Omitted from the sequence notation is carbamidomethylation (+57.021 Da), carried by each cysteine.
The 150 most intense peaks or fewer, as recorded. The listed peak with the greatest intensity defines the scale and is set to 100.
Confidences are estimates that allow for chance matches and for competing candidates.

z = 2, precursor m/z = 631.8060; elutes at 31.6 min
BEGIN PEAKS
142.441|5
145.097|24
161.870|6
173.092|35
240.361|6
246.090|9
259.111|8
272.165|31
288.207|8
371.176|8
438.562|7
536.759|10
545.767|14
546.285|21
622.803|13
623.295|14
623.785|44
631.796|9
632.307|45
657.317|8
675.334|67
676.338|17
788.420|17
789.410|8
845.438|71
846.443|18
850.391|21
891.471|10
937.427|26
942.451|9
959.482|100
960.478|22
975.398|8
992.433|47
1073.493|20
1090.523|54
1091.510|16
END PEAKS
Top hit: TAMNGIEEELR [firm, 99%]
Modified residues: none; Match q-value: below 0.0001; From protein: UvrABC system protein B (uvrB2, A0A0D8FUI3); Precursor neutral mass: 1261.597 Da
What each peak is: a2 (145.097), b2 (173.092), internal MN (246.090), y2 (288.207), y9-H2O^2+ (536.759), y9^2+ (545.767), y4 (546.285), precursor-H2O^2+ (622.803), precursor-NH3^2+ (623.295), y5-H2O (657.317), y5 (675.334), y5 isotope (676.338), y6 (788.420), y7 (845.438), y7 isotope (846.443), y8-NH3 (942.451), y8 (959.482), y8 isotope (960.478), b9 (975.398), y9-NH3 (1073.493), y9 (1090.523)

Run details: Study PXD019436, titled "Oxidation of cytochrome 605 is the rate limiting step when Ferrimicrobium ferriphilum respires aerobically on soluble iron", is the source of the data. Organism(s): Ferrimicrobium acidiphilum DSM 19497. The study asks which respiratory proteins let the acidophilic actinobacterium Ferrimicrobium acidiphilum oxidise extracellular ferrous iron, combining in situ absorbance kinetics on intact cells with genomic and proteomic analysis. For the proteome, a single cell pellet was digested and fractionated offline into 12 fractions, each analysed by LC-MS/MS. Conditions of this sample: strain: DSM 19497; material: cells. The proteins underwent trypsin digestion. Acquisition details: instrument Orbitrap Fusion, fragmentation HCD.